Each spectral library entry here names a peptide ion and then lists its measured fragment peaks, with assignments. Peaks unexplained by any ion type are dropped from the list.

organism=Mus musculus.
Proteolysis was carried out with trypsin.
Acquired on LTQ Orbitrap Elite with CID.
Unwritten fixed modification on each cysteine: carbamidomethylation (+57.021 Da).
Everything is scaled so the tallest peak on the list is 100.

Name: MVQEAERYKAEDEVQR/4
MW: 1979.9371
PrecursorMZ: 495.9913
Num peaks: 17
203.122 15 a2
231.117 9 b2
303.178 2 y2
359.175 1 b3
402.246 2 y3
498.584 2 y12 3+
498.918 2 y12 3+ 13C
527.241 1 b13 3+
527.576 1 b13 3+ 13C
531.288 2 y4
541.598 7 y13 3+
584.285 100 y14 3+
617.307 48 y15 3+
646.314 1 y5
790.359 3 b13 2+
790.860 3 b13 2+ 13C
811.891 1 y13 2+
Confidence: near certain, 99%